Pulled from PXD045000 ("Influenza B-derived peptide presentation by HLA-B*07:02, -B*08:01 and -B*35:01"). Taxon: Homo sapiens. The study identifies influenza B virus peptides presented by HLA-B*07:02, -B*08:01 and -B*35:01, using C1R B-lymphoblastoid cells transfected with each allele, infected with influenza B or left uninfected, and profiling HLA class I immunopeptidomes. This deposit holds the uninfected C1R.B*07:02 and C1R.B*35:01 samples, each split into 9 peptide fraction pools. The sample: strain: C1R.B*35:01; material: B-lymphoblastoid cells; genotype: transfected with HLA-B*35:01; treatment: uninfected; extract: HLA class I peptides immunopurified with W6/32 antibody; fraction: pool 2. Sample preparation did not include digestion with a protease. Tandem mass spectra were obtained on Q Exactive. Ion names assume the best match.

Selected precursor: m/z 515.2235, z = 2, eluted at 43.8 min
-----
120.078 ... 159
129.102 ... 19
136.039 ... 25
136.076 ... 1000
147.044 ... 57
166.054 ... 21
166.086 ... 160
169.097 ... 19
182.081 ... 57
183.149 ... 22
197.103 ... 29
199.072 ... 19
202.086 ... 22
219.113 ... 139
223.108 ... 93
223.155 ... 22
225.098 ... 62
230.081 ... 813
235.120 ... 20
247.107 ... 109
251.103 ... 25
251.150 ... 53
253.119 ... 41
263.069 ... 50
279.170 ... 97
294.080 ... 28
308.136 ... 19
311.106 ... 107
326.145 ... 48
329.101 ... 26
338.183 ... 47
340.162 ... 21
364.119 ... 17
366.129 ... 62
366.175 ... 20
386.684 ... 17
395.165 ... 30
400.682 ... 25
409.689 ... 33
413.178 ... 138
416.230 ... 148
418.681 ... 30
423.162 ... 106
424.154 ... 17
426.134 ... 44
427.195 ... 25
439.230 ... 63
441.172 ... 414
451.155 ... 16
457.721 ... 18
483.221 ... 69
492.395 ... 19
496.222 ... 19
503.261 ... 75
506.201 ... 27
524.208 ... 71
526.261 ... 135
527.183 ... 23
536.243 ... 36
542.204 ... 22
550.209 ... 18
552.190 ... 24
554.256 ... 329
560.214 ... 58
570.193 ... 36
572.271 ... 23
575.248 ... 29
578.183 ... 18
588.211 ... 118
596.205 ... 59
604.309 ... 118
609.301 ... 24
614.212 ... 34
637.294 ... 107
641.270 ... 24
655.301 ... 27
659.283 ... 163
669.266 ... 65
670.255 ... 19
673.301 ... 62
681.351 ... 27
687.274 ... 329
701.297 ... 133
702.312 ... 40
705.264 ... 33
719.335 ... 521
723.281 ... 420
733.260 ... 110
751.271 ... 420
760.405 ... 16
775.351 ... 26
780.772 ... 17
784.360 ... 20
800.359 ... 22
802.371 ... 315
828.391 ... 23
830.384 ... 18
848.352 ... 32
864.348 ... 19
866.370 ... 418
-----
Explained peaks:
166.086	y1 +F
279.170	y2 +L
416.230	y3 +H
503.261	y4 +S
604.309	y5 +T
719.335	y6 +D
866.370	y7 +M[+15.9949]
311.106	b2 +YM[+15.9949]
426.134	b3 +D
527.183	b4 +T
614.212	b5 +S
751.271	b6 +H
864.348	b7 +L
802.371	y7-CH4SO
848.352	y7-H2O
247.107	b2-CH4SO
596.205	b5-H2O
687.274	b6-CH4SO
733.260	b6-H2O
800.359	b7-CH4SO
723.281	a6
483.221	prec-CH4SO++
308.136	internal TSH-H2O
326.145	internal TSH
338.183	internal SHL
364.119	internal M[+15.9949]DT
439.230	internal TSHL
441.172	internal DTSH
136.076	immonium Y
Plausible peptides: {"YM[+15.9949]DTSHLF": 0.99}
Chemical formula: C46H64N10O15S
Source protein: Protein PRRC2C (PRRC2C, Q9Y520)
Taxon: Homo sapiens
Residues the ladder does not order: none